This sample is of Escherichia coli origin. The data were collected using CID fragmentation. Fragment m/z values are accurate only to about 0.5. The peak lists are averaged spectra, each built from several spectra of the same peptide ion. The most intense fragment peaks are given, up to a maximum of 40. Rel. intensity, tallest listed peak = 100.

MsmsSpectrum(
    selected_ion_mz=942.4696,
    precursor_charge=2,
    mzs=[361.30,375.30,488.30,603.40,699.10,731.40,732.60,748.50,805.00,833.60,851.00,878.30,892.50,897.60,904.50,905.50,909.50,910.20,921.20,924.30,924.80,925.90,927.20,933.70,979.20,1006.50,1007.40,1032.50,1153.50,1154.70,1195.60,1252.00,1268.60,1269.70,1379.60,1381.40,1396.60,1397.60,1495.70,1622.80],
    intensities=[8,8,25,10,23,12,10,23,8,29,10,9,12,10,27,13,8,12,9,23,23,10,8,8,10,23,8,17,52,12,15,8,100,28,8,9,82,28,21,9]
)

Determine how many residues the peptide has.
Number of residues: 16.

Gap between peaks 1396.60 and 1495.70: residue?
gap=99.10; residue=valine (V); residue mass=99.07

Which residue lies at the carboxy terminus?
Arginine (R)

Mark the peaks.
375.30 y3 | 603.40 y5 | 892.50 y7 | 1006.50 y8 | 1153.50 y9 | 1268.60 y10 | 1396.60 y11 | 1495.70 y12 | 748.50 y12^2 | 805.00 y13^2 | 833.60 y14^2 | 731.40 b7 | 1622.80 b14 | 361.30 a4 | 488.30 b5 or y4 | 699.10 y11^2 or b12^2 | 1379.60 b12-NH3 or y11-NH3 | 933.70 precursor-H2O^2 | 1007.40 y8+i | 1154.70 y9+i | 1269.70 y10+i | 1397.60 y11+i

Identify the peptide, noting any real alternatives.
FAGLVKDFNC[Carbamidomethyl]EDIISR [very strong, 99%]

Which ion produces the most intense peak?
The peak at m/z 1268.60 is the ion y10, which here means the last 10 residues (DFNCEDIISR), charge 1+.

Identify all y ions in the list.
y3, y5, y7, y8, y9, y10, y11, y12, y13 and y14.